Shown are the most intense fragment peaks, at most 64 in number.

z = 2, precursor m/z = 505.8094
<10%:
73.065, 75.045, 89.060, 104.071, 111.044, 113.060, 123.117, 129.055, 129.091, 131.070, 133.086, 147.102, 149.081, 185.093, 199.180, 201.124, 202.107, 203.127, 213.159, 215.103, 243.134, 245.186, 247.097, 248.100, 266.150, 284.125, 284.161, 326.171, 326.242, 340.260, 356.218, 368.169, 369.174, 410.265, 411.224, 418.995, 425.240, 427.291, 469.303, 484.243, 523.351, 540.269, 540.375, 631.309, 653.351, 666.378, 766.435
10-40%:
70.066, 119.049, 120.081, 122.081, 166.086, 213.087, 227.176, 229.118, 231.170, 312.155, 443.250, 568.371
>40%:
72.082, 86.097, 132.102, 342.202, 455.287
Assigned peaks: 132.10 y1 +L, 231.17 y2 +V, 443.25 y4 +PD, 229.12 b2 +VE, 342.20 b3 +I, 455.29 b4 +L, 568.37 b5 +I, 213.16 y2-H2O, 425.24 y4-H2O, 201.12 a2, 427.29 a4, 540.38 a5, 185.09 int PD-CO, 199.18 int IL-CO, 213.09 int PD, 215.10 int DV, 227.18 int IL, 243.13 int EI, 312.16 int PDV, 326.17 int IPD, 340.26 int ILI, 356.22 int EIL, 469.30 int EILI, 70.07 imm P, 72.08 imm V, 86.10 imm L/I
Top candidate: VEILIPDVL (99%)
Mods: none; Explained intensity: 72%; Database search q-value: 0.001; Measured neutral mass: 1009.604 Da

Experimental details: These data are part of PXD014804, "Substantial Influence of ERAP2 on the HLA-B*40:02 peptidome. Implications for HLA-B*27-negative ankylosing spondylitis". Material from Homo sapiens was analysed. The study asks how the aminopeptidase ERAP2 shapes the peptide repertoire presented by HLA-B*40:02, an MHC class I allele linked to ankylosing spondylitis. HLA-B*40:02-bound peptides from wild-type and CRISPR ERAP2-knockout C1R-B*40:02 transfectant cells were compared by label-free quantitative LC-MS/MS, with three independent preparations per cell line. Enzyme field: none; sample not digested. Mass spectrometer: Q Exactive. Fragmentation method: HCD.